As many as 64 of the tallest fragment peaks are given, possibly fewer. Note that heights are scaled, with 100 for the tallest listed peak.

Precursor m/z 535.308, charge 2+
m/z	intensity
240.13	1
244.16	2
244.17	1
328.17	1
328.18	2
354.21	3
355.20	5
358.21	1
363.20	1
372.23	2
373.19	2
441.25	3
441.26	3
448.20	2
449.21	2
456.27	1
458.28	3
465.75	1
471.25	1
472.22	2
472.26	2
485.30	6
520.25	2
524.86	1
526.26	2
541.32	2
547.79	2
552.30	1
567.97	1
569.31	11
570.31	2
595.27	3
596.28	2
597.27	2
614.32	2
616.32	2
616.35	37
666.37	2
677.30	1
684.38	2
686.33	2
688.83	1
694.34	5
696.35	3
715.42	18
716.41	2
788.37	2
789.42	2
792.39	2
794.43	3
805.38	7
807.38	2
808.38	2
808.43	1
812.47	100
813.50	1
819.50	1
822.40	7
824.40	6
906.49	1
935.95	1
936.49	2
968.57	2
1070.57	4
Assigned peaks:
y2: 244.17
y3: 372.23
y4: 485.30
y5: 616.35
y6: 715.42
y6^2: 358.21
y7: 812.47
y8^2: 456.27
y9: 968.57
b4: 355.20
b3-18: 240.13
b8-18: 808.43
b9-17: 906.49
int PVM: 328.17
int PVMIQ: 569.31
int PVMIQP: 666.37
Peptide call: TGVPVMIQPK
Certainty: 0.99
Could also be: none close
PTMs: none
Formula: C48H84N12O13S
Calculated mass: 1068.6002 Da
Share of listed intensity explained: 63%
Bond coverage: 8 of 9
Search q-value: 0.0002
Neutral mass: 1068.601 Da
Residues the ladder does not order: P9-K10
Looks chimeric with: MIQVFDGEK, 2+, precursor 533.77. Ions: b3 373.19, y4 448.20, b4 472.26, y5 595.27, y6 694.34, y7 822.40

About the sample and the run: Species sampled: Chryseobacterium nematophagum. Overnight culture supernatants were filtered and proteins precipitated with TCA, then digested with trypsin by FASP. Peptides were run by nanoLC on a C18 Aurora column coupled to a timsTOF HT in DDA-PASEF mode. Sample details: material: culture supernatant (secreted proteins); time: overnight culture; extract: TCA precipitation. Enzymatic digestion was performed using trypsin. The data come from timsTOF HT.